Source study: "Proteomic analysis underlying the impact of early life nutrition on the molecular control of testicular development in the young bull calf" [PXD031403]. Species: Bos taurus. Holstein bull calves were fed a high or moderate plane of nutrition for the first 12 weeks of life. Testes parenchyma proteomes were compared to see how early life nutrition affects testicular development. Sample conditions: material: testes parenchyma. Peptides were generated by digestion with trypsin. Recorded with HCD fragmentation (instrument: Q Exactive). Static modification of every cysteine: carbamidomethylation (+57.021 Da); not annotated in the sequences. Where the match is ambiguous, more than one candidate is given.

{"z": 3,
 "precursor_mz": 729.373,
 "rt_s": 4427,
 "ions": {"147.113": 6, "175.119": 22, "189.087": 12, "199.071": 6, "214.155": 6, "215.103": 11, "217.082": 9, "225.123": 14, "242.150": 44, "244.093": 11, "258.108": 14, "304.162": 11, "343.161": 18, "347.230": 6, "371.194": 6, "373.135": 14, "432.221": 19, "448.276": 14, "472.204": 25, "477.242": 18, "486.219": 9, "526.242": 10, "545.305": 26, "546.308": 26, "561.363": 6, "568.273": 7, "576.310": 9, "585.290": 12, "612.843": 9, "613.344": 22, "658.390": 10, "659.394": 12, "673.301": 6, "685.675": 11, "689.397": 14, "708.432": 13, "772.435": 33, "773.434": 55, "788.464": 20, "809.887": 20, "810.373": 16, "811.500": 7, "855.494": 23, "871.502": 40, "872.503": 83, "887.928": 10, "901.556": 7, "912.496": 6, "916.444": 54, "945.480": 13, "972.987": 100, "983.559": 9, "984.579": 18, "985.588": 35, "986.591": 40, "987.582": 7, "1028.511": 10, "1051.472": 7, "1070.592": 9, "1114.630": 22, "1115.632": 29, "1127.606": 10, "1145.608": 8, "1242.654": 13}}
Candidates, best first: {"IQLGGVSEQTEDLQRELDR": "90%"}
PTMs: none; Theoretical neutral mass: 2185.0975 Da; Explained intensity: 24%; Backbone bonds with an ion: 5 of 18; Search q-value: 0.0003; From protein: Basement membrane-specific heparan sulfate proteoglycan core protein (LAMA1, F1MEG3); Taxon: Bos taurus; Stretches of unproven order: I1-Q2, G5-V6, S7-D18
What each peak is: [(175.12, "y1"), (214.16, "a2"), (225.12, "b2-NH3"), (242.15, "b2"), (486.22, "internal EDLQ"), (809.89, "y13++"), (887.93, "y15++"), (916.44, "y16++"), (972.99, "y17++"), (1028.51, "y18-NH3++")]
Probably co-isolated: VDQEIVNIIQER, charge 2, m/z 728.39; its peaks: b2 215.10, y2 304.16, b3 343.16, y3 432.22, b4 472.20, y4 545.31, b5 585.29, y5 658.39, y6 772.44, y7 871.50, y8 984.58